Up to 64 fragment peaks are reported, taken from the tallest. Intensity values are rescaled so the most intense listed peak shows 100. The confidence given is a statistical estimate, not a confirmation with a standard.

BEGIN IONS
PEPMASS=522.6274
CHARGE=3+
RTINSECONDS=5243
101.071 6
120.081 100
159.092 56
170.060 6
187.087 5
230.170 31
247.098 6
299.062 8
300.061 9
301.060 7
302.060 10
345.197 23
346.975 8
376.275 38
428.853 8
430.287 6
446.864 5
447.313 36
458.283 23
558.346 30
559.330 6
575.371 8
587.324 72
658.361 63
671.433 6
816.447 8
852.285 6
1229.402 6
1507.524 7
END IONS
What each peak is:
120.081,imm(F)
587.324,b3
658.361,b4
159.092,imm(W)
376.275,y1
447.313,y2
230.170,cleaved tag
558.346,y3-NH3
458.283,b2
345.197,b1
575.371,y3
430.287,a2
559.330,a3
101.071,imm(Q)
Likeliest peptide: (tmt)-DLEAWFQAK(tmt) (confidence 0.99)
Modifications: a TMT 6/10/11-plex tag on the N-terminus and a TMT 6/10/11-plex tag on K9 | Elemental formula: C68[13C]8H114N14[15N]2O19 | Monoisotopic mass: 1564.8655 Da | Error: -3.3 ppm | Intensity explained: 83% | Backbone bonds with an ion: 7 of 8 | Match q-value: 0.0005 | Protein's organism: Danio rerio | Observed mass: 1564.860 Da | Stretches of unproven order: W5-F6

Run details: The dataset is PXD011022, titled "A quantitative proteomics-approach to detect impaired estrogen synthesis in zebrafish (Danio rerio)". organism=Danio rerio. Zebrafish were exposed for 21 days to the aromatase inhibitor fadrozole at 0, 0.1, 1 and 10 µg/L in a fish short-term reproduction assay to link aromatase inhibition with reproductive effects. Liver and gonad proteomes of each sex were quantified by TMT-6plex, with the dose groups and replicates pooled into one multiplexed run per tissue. Sample details: material: liver; time: 21 days exposure. Cleaved with trypsin. Instrument: Q Exactive.